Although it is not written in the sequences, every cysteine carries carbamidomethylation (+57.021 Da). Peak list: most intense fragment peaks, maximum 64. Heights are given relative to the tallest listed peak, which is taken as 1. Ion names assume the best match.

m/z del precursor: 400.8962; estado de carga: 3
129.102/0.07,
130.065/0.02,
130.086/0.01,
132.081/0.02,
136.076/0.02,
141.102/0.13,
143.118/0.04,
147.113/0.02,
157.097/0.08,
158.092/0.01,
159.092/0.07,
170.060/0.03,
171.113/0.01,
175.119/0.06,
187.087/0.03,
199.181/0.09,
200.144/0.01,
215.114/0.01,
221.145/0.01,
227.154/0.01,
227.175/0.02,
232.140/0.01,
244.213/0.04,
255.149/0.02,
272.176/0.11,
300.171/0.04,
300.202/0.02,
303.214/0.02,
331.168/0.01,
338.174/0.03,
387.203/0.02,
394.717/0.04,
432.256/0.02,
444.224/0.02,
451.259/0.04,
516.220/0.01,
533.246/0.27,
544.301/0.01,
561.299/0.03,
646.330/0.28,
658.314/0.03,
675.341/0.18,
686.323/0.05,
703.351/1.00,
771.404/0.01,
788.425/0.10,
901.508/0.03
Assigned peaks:
- y1-NH3+, 158.092
- immonium W, 159.092
- y1+, 175.119
- a2+, 272.176
- b2+, 300.171
- y2+, 303.214
- y5++, 338.174
- y6++, 394.717
- y3+, 432.256
- y7++, 451.259
- y8++, 544.301
- y4+, 561.299
- y5-NH3+, 658.314
- y5+, 675.341
- y6-NH3+, 771.404
- y6+, 788.425
- y7+, 901.508
Top hit: LWLINEEKR
ID confidence: firm
Theoretical neutral mass: 1199.6663 Da
Mass error: +0.4 ppm
Cleavages seen: 8 of 8
Species: Entamoeba histolytica
Precursor neutral mass: 1199.667 Da

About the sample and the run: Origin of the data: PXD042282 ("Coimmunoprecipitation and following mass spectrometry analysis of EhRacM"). The material is from Entamoeba histolytica HM-1:IMSS. Digestion of the proteins employed trypsin. Measurements were performed with Orbitrap Fusion Lumos as the instrument.